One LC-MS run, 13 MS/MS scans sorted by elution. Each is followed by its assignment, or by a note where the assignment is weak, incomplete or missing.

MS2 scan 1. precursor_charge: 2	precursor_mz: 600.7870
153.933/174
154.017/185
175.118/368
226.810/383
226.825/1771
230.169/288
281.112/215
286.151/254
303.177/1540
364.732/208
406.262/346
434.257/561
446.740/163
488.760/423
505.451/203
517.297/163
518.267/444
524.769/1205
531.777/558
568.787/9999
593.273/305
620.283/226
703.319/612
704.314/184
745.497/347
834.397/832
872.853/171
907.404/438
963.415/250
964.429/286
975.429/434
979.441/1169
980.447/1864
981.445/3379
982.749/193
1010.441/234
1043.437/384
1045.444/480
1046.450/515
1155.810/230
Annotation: y1 +R 175.118, y2 +Q 303.177, y5 +MGE 620.283, b1 +[+304.2071]-E 434.257, y2-17 286.151, y6-64 703.319, b2-64 517.297, b5-64 834.397, a1 406.262, parent-64(2+) 568.787
ID: [+304.2071]-EM[+15.9949]MGEQR [85%]
Modified residues: a TMTpro tag on the N-terminus and oxidation on M2; Theoretical neutral mass: 1199.5599 Da; Observed mass: 1199.559 Da; Residues whose order the peaks leave open: M3-E5

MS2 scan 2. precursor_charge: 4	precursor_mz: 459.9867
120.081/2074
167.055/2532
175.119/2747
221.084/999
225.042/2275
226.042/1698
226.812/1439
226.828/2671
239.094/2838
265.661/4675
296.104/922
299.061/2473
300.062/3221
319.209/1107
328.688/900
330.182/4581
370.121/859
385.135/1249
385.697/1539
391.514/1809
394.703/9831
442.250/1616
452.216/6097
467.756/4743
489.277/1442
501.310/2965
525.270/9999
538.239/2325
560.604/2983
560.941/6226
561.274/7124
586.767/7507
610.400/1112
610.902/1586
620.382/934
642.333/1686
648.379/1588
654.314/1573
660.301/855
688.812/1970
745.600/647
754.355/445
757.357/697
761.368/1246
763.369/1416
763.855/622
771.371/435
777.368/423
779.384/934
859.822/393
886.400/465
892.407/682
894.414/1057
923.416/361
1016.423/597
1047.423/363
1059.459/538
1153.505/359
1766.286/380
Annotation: y1 +R 175.119, y4(2+) +AQR 265.661, y5(2+) +E 330.182, y6(2+) +E 394.703, y7(2+) +D 452.216, y9(2+) +GD 538.239, y10(2+) +P 586.767, y10(3+) 391.514, y11(2+) +F 660.301, y12(2+) +G 688.812, b6(2+) 467.756, b7(2+) +D 525.270, b9(2+) +EE 654.314, y3-17 442.250, y5-17 642.333, y6-17 771.371, y6-18(2+) 385.697, y7-17 886.400, b2-17 501.310, b3-17 648.379, internal PGDD 385.135, imm(F) 120.081
ID: [+304.2071]-RGFPGDDEEAQRR [98%]
Modified residues: a TMTpro tag on the N-terminus; Theoretical neutral mass: 1835.9199 Da; Observed mass: 1835.918 Da; Residues whose order the peaks leave open: G5-D6, A10-R12

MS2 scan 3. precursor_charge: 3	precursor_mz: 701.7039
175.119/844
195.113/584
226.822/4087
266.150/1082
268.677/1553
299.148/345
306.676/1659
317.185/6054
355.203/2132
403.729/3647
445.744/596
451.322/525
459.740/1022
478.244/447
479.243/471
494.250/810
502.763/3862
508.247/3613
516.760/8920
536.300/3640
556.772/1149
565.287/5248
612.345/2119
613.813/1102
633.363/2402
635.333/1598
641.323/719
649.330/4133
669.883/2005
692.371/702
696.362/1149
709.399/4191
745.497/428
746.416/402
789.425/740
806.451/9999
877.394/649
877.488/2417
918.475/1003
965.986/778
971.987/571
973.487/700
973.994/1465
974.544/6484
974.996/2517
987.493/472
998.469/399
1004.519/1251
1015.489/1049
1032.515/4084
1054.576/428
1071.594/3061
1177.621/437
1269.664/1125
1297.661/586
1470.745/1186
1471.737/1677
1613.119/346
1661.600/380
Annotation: no assignments
ID: unassigned
Observed mass: 2102.090 Da

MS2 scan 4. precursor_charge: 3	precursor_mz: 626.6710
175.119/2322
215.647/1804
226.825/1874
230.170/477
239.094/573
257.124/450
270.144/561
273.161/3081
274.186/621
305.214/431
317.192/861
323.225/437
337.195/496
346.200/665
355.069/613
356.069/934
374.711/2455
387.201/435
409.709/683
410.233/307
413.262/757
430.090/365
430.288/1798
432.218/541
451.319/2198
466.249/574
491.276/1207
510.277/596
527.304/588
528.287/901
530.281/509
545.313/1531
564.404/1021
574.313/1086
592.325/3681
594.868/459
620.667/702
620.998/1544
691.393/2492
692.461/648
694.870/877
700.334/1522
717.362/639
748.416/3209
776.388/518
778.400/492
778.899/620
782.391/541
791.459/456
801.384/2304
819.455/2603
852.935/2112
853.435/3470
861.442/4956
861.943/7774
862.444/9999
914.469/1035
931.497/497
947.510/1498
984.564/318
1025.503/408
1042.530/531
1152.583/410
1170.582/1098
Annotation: y1 +R 175.119, y2 +V 274.186, y3 +R 430.288, y3(2+) 215.647, y4 +D 545.313, y4(2+) 273.161, y6 +GD 717.362, y7(2+) +T 409.709, y8 +L 931.497, y8(2+) 466.249, y9(2+) +Q 530.281, b2 +[+304.2071]-GE 491.276, b3 +T 592.325, b4 +V 691.393, b5 +G 748.416, b6 +A 819.455, b7 +Q 947.510, y3-17 413.262, y4-18 527.304, y4-17 528.287, y6-17 700.334, y7-17 801.384, y8-17 914.469, y9-17 1042.530, y11-17 1170.582, b3-18 574.313, a6 791.459, parent-18(3+) 620.667, parent-17(3+) 620.998, internal GAQ 257.124, tag ion 305.214
ID: [+304.2071]-GETVGAQLTGDDRVR [99%]
Modified residues: a TMTpro tag on the N-terminus; Theoretical neutral mass: 1876.9927 Da; Observed mass: 1876.991 Da; Residues whose order the peaks leave open: G1-E2, G10-D11

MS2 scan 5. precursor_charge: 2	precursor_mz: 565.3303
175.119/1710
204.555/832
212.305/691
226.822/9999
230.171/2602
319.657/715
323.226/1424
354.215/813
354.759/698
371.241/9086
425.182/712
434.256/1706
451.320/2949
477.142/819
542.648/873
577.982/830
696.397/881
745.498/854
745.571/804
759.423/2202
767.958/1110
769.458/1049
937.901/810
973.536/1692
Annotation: y1 +R 175.119, y3 +PV 371.241, y6 +PLD 696.397, b1 +[+304.2071]-E 434.256, b4 +PLD 759.423, y3-17 354.215
ID: [+304.2071]-EPLDPVR [70%]
Observed mass: 1128.646 Da

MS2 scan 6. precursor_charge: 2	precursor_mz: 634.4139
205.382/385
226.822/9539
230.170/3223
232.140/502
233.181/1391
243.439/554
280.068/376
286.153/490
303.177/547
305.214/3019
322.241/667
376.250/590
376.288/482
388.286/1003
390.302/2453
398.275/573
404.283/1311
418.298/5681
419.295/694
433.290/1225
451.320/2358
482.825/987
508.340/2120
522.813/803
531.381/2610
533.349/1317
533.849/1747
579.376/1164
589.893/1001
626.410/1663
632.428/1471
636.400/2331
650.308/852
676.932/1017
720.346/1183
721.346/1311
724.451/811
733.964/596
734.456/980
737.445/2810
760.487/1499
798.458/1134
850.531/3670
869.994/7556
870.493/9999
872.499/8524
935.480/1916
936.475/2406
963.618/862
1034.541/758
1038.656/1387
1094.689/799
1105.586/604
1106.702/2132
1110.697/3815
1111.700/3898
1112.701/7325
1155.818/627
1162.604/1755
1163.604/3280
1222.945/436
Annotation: y1 +K[+304.2071] 451.320, y2 +G 508.340, y3 +A 579.376, y4 +G 636.400, y5 +T 737.445, y6 +I 850.531, b1 +[+304.2071]-I 418.298, b2 +I 531.381, b3 +T 632.428, b5 +GA 760.487, a1 390.302, tag ion 305.214
ID: [+304.2071]-IITGAGK[+304.2071] [90%]
Modified residues: a TMTpro tag on the N-terminus and a TMTpro tag on K7; Theoretical neutral mass: 1266.8157 Da; Observed mass: 1266.813 Da; Residues whose order the peaks leave open: none

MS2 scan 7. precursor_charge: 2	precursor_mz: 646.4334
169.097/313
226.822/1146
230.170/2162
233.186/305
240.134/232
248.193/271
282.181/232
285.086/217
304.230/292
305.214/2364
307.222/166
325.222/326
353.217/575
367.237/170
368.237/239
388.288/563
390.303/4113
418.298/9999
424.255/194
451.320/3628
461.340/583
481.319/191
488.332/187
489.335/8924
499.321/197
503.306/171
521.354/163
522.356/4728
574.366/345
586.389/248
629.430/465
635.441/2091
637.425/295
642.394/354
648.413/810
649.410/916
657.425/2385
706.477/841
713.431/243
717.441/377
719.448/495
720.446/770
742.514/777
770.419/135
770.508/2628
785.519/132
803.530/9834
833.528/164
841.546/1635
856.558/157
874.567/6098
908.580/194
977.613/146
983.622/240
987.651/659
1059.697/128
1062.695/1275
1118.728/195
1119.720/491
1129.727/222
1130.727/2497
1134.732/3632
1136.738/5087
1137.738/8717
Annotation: y1 +K[+304.2071] 451.320, y2 +A 522.356, y3 +I 635.441, y4 +A 706.477, y5 +P 803.530, y6 +A 874.567, b1 +[+304.2071]-I 418.298, b2 +A 489.335, b3 +P 586.389, b4 +A 657.425, b5 +I 770.508, b6 +A 841.546, a1 390.303, a2 461.340, a4 629.430, a5 742.514, parent-18(2+) 637.425, internal AP 169.097, internal APA 240.134, internal PAI 282.181, internal APAI 353.217, tag ion 305.214
ID: [+304.2071]-IAPAIAK[+304.2071] [90%]
Modified residues: a TMTpro tag on the N-terminus and a TMTpro tag on K7; Theoretical neutral mass: 1290.8521 Da; Observed mass: 1290.852 Da; Residues whose order the peaks leave open: none

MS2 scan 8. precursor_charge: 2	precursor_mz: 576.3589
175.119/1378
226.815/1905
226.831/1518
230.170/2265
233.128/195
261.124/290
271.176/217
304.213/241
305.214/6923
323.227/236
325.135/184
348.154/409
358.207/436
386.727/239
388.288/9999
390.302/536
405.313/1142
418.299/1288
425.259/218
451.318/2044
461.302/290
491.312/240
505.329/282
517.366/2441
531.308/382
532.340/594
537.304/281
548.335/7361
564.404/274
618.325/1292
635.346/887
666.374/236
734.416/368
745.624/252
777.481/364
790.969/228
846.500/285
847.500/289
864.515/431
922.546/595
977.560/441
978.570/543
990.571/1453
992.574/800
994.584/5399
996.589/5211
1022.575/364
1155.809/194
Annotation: y1 +R 175.119, y5 635.346, y6 +V 734.416, b1 +[+304.2071]-L 418.299, b2 +V 517.366, b4 +PY 777.481, b5 +S 864.515, y2-17 271.176, y3-17 358.207, y5-17 618.325, b5-18 846.500, a1 390.302, tag ion 305.214, b5-18 iso1 847.500
ID: [+304.2071]-LVPYSLR [80%]
Observed mass: 1150.703 Da

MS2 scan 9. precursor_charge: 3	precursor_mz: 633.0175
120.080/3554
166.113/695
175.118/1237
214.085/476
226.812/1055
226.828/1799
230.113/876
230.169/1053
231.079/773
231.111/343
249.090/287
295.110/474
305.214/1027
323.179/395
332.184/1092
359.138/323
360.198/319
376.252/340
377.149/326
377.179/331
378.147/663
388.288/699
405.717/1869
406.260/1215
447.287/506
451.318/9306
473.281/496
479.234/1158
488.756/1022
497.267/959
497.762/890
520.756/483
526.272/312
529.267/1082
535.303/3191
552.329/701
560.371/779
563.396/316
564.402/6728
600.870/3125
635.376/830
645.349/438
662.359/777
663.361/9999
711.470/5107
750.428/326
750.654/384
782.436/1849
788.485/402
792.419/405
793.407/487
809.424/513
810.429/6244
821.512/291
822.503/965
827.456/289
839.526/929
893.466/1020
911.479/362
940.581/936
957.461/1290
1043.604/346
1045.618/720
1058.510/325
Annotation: y1 +K[+304.2071] 451.318, y2 +L 564.402, y3 +F 711.470, y4 +Q 839.526, y5 +T 940.581, b1 +[+304.2071]-T 406.260, b2 +E 535.303, b3 +Q 663.361, b4 +F 810.429, b5 +M[+15.9949] 957.461, b6 +T 1058.510, y4-18 821.512, y4-17 822.503, b3-18 645.349, b4-18 792.419, b4-17 793.407, b5-64 893.466, a4 782.436, internal TQ 230.113, internal M[+15.9949]T-18 231.079, internal M[+15.9949]T 249.090, internal FM[+15.9949] 295.110, internal M[+15.9949]TQ-18 359.138, internal M[+15.9949]TQ 377.149, internal TQF 377.179, imm(F) 120.080, tag ion 305.214
ID: [+304.2071]-TEQFM[+15.9949]TQFLK[+304.2071] [99%]
Modified residues: a TMTpro tag on the N-terminus, oxidation on M5 and a TMTpro tag on K10; Theoretical neutral mass: 1896.0312 Da; Observed mass: 1896.031 Da; Residues whose order the peaks leave open: none

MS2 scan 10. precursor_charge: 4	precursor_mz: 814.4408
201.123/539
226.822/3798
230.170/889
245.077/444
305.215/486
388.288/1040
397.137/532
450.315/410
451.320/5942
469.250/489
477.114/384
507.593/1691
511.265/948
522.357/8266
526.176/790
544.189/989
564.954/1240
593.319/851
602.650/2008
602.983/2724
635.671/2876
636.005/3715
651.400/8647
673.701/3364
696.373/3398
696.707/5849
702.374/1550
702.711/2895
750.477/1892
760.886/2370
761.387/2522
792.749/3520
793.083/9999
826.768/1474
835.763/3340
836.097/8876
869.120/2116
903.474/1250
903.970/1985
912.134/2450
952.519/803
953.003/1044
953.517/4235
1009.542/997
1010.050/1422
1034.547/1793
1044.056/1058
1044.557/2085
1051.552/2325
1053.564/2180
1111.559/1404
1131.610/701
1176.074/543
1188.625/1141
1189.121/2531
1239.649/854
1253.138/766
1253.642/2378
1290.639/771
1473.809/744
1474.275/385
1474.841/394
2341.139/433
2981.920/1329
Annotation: y1 +K[+304.2071] 451.320, y2 +A 522.357, y3 +E 651.400, y7 1051.552, b7(2+) 511.265, b10(3+) +RVE 469.250, b11(2+) +D 760.886, b11(3+) 507.593, b13(3+) +AT 564.954, b14(2+) +L 903.474, b14(3+) 602.650, b15(2+) +V 953.003, b15(3+) 635.671, b16(2+) +L 1009.542, b17(3+) +S 702.374, b20(2+) +VGD 1188.625, b20(3+) 792.749, b21(2+) +E 1253.138, b21(3+) 835.763, b17-18(2+) 1044.056, b17-17(2+) 1044.557, internal LS 201.123, internal ED 245.077, tag ion 305.215, b14(3+) iso1 602.983, b15(3+) iso1 636.005, b17(3+) iso1 702.711, b11(2+) iso1 761.387, b21(3+) iso1 836.097, b14(2+) iso1 903.970, b16(2+) iso1 1010.050, b20(2+) iso1 1189.121
ID: [+304.2071]-ASEASRDRVEDATLVLSVGDEVEAK[+304.2071] [98%]
Modified residues: a TMTpro tag on the N-terminus and a TMTpro tag on K25; Theoretical neutral mass: 3253.7287 Da; Observed mass: 3253.734 Da; Residues whose order the peaks leave open: A1-D7, R8-E10, A12-T13, G19-D20

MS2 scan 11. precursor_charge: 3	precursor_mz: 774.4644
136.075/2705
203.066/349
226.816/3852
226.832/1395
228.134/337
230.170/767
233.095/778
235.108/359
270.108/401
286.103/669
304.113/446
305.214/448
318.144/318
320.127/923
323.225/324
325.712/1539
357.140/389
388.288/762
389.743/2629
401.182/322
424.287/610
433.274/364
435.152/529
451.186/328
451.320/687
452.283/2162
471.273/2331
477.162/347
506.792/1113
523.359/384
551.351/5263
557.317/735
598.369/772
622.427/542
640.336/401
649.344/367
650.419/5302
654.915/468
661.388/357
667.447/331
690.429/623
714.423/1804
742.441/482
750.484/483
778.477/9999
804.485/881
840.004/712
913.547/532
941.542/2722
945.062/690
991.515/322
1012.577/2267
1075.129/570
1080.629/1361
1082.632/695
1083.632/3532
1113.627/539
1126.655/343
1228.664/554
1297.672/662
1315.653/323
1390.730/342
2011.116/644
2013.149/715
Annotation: y6 714.423, y10 1126.655, y15(2+) 945.062, b1 +[+304.2071]-Q 433.274, b6(2+) 598.369, b7(2+) +L 654.915, b8(2+) +A 690.429, b10(2+) +ID 804.485, b11(2+) +A 840.004, tag ion 305.214
ID: [+304.2071]-QTGK[+304.2071]TALAIDAIINQR [90%]
Modified residues: a TMTpro tag on the N-terminus and a TMTpro tag on K4; Theoretical neutral mass: 2320.3724 Da; Observed mass: 2320.371 Da; Residues whose order the peaks leave open: T2-A6, I9-D10, I12-R16

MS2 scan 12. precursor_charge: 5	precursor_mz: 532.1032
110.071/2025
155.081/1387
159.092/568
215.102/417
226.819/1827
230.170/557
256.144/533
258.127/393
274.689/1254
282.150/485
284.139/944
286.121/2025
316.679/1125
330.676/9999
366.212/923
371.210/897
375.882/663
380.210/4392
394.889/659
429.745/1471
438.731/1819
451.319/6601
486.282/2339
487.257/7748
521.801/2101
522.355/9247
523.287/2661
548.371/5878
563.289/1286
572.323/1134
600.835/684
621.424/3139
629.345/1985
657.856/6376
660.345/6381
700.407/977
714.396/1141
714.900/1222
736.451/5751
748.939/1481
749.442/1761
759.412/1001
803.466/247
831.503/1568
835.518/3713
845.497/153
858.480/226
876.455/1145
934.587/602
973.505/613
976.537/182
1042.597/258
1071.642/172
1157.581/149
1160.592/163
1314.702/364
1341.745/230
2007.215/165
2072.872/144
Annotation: y1 +K[+304.2071] 451.319, y2 +P 548.371, y2(2+) 274.689, y4 +PW 831.503, y10(2+) 700.407, b5 803.466, b7(2+) +PA 486.282, b8 +A 1042.597, b8(2+) 521.801, b9(2+) +T 572.323, b10(2+) +G 600.835, b11(2+) +G 629.345, b12 +G 1314.702, b12(2+) 657.856, b13(2+) +I 714.396, internal PGM 286.121, imm(W) 159.092, b13(2+) iso1 714.900
ID: [+304.2071]-RAEAAPAATGGGIPGMLPWPK[+304.2071] [99%]
Modified residues: a TMTpro tag on the N-terminus and a TMTpro tag on K21; Theoretical neutral mass: 2655.4816 Da; Observed mass: 2655.480 Da; Residues whose order the peaks leave open: R1-A5, P6-A7, P14-L17, P18-W19

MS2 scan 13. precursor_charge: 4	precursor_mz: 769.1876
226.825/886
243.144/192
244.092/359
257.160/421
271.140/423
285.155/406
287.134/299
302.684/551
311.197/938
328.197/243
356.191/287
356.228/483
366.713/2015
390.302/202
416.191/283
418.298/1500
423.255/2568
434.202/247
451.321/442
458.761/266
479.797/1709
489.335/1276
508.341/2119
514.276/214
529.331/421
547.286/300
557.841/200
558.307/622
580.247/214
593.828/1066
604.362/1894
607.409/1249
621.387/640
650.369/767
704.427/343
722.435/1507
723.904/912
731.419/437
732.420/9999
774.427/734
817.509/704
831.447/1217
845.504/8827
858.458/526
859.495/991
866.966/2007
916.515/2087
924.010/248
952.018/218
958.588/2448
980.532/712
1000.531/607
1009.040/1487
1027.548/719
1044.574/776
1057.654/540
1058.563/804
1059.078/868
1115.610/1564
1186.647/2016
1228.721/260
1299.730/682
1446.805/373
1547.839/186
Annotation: y1 +K[+304.2071] 451.321, y2 +G 508.341, y3 +V 607.409, y4 +D 722.435, y5 +H 859.495, y6 +G 916.515, y6(2+) 458.761, y7 +Q 1044.574, y8 +A 1115.610, y8(2+) 558.307, y9 +A 1186.647, y9(2+) 593.828, y10 +I 1299.730, y10(2+) 650.369, y11 +F 1446.805, y11(2+) 723.904, y12 +T 1547.839, y12(2+) 774.427, y13(2+) +N 831.447, y14(2+) +A 866.966, y16(2+) +GI 952.018, y17(2+) +G 980.532, y18(2+) +G 1009.040, b1 +[+304.2071]-I 418.298, b2 +A 489.335, b3 +D 604.362, b4 +Q 732.420, b5 +L 845.504, b6 +I 958.588, b7 +V 1057.654, b10 +GGG 1228.721, y4-18 704.427, y7-17 1027.548, y7-17(2+) 514.276, y14-17(2+) 858.458, y18-17(2+) 1000.531, a1 390.302, a5 817.509, internal DQ 244.092, internal AAQ 271.140, internal GGGI 285.155, internal ANT 287.134, internal GIAN 356.191, internal ANTF 434.202
ID: [+304.2071]-IADQLIVGGGIANTFIAAQGHDVGK[+304.2071] [99%]
Modified residues: a TMTpro tag on the N-terminus and a TMTpro tag on K25; Theoretical neutral mass: 3072.7217 Da; Observed mass: 3072.721 Da; Residues whose order the peaks leave open: none

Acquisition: Cleaved with trypsin. Acquired on Orbitrap Fusion Lumos.